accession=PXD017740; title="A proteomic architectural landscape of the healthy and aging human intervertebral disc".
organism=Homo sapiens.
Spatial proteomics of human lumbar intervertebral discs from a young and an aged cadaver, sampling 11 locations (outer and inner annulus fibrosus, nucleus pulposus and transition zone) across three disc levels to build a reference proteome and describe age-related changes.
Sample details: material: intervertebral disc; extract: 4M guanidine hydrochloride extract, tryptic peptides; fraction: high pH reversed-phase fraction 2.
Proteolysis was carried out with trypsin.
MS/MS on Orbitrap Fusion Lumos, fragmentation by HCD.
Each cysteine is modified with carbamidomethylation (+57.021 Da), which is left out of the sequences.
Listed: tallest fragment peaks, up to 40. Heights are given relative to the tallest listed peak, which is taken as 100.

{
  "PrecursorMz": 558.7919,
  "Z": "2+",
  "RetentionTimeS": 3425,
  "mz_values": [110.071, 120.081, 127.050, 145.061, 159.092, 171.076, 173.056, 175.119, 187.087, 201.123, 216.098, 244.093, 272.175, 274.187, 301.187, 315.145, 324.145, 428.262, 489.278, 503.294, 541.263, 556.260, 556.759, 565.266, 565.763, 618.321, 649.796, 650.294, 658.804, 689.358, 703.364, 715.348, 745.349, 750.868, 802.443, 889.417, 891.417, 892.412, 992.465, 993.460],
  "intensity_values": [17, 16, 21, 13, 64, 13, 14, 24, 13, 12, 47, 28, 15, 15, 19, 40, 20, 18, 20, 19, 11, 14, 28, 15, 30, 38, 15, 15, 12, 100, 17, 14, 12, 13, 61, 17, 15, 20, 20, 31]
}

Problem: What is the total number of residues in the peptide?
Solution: Number of residues: 10.

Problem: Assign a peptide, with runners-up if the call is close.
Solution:
#1 AGWLADQTVR | very high

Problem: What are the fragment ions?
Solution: 175.12 [y1]; 274.19 [y2]; 503.29 [y4]; 618.32 [y5]; 689.36 [y6]; 802.44 [y7]; 315.15 [b3]; 159.09 [imm W]

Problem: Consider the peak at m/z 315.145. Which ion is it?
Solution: For m/z 315.145, the assignment is b3: the first 3 residues (AGW), charge 1+.

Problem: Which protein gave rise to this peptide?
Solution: Aggrecan core protein (ACAN, P16112), residues 201 to 210; it is shared, with other genes numbering 1.

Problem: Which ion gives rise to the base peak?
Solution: Peak m/z 689.358 -> y6: the last 6 residues (ADQTVR), charge 1+.

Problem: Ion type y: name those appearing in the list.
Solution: y1, y2, y4, y5, y6 and y7.